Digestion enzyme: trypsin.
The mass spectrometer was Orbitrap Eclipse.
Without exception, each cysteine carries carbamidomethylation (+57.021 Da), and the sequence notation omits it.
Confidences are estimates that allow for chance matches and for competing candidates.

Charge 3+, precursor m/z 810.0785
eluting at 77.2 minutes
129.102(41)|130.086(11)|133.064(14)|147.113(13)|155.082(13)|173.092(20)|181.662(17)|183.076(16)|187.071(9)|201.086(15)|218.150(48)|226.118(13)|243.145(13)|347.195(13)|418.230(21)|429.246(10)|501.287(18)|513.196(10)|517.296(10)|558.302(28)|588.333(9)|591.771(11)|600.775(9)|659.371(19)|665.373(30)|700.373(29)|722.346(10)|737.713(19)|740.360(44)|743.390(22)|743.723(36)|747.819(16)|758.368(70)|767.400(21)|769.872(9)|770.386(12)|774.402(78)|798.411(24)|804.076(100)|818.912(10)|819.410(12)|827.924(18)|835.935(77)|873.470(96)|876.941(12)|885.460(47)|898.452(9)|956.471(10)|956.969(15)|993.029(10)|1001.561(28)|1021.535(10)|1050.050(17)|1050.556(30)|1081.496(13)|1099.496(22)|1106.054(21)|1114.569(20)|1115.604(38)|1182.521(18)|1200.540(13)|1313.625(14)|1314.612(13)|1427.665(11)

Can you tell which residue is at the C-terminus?
Lysine, written K.

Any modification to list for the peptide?
No, there is none to report.

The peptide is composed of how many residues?
Residue count: 24.

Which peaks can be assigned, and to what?
147.11 = y_1, 218.15 = y_2, 347.20 = y_3, 418.23 = y_4, 517.30 = y_5, 588.33 = y_6, 659.37 = y_7, 774.40 = y_8, 873.47 = y_9, 1001.56 = y_10, 501.29 = y_10++, 1115.60 = y_11, 558.30 = y_11++, 665.37 = y_13++, 835.94 = y_16++, 885.46 = y_17++, 993.03 = y_19++, 1021.54 = y_20++, 1050.05 = y_21++, 700.37 = y_21+++, 1114.57 = y_22++, 743.39 = y_22+++, 201.09 = b_2, 758.37 = b_8, 1099.50 = b_11, 1200.54 = b_12, 600.78 = b_12++, 1313.63 = b_13, 1427.67 = b_14, 827.92 = b_16++, 956.47 = b_19++, 1106.05 = b_22++, 129.10 = y_1-H2O, 130.09 = y_1-NH3, 876.94 = y_17-NH3++, 183.08 = b_2-H2O, 513.20 = b_6-H2O, 740.36 = b_8-H2O, 1081.50 = b_11-H2O, 1182.52 = b_12-H2O, 591.77 = b_12-H2O++, 769.87 = b_15-NH3++, 818.91 = b_16-H2O++, 819.41 = b_16-NH3++, 173.09 = a_2, 804.08 = precursor-H2O+++, 187.07 = int EG, 243.15 = int NK, 743.72 = y_22+++ iso1, 956.97 = b_19++ iso1, 1050.56 = y_21++ iso1

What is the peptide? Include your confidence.
EAEGGSKVPEDTLNKVDAAVAEAK
Confidence: firm